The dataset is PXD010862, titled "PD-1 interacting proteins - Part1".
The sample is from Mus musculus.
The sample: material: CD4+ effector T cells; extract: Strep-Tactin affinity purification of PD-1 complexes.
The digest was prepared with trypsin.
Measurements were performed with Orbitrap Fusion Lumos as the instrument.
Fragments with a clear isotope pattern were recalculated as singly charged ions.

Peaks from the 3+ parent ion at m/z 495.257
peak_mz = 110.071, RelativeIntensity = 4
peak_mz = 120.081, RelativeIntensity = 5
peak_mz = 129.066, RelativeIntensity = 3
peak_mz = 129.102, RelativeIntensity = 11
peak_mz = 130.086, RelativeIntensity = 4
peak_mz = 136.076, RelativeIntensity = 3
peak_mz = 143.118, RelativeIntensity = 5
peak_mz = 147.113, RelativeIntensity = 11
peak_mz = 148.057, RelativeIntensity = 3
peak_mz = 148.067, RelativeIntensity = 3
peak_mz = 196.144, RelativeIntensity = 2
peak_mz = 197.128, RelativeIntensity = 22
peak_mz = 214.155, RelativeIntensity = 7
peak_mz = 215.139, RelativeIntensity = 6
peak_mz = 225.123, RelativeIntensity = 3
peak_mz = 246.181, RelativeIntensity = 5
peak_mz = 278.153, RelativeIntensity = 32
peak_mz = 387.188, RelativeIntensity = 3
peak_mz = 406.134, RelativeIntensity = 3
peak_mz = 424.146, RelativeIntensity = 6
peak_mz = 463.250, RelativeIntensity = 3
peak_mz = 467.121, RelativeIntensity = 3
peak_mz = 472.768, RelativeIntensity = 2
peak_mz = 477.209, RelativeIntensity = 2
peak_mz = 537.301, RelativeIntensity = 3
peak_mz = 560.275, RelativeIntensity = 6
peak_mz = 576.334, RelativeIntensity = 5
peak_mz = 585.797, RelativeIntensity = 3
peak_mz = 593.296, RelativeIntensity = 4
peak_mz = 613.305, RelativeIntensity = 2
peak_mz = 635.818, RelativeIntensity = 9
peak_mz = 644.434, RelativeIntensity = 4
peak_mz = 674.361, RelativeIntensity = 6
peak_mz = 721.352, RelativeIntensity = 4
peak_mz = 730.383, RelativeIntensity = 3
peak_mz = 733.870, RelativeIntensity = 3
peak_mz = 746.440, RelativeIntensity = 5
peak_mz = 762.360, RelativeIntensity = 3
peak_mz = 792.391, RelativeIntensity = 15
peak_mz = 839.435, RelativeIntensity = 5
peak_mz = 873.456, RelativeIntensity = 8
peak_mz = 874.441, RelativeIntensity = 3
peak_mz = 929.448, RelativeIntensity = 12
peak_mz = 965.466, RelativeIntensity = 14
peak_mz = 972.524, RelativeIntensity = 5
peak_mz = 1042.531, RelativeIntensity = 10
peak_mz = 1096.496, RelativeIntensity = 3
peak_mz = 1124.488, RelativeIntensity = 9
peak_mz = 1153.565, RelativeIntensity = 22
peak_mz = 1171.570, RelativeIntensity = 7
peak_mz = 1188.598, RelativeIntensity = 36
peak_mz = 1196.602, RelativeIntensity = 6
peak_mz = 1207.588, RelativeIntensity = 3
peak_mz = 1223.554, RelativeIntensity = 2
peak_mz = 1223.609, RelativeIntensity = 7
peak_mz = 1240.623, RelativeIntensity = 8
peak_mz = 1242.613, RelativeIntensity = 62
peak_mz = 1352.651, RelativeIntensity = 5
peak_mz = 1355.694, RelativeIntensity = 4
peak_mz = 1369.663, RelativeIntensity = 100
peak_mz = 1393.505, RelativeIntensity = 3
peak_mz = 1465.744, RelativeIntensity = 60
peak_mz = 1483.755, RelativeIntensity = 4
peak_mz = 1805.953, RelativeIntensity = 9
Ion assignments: 110.07 is H immonium, 129.10 is y1-18, 130.09 is y1-17, 147.11 is y1, 214.16 is a2, 225.12 is b2-17, 278.15 is y2, 537.30 is b5-18, 593.30 is y5, 674.36 is b6-18, 721.35 is y6, 792.39 is y7, 873.46 is b8-18, 874.44 is b8-17, 929.45 is y8, 972.52 is b9-18, 1042.53 is y9, 1153.57 is y10-18, 1171.57 is y10, 1188.60 is b11-18, 1242.61 is y11, 1355.69 is y12, 1483.76 is p
Ranking:
- QIAT[Formyl]LHAQVTDMK (prob. 0.90)
PTMs: formylation on T4
Chemical formula: C63H106N18O21S
Bonds covered: 10 of 12
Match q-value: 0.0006
Protein match: Myosin-9 (Myh9, Q8VDD5)
Observed mass: 1482.749 Da
Residues whose order the peaks leave open: V9-D11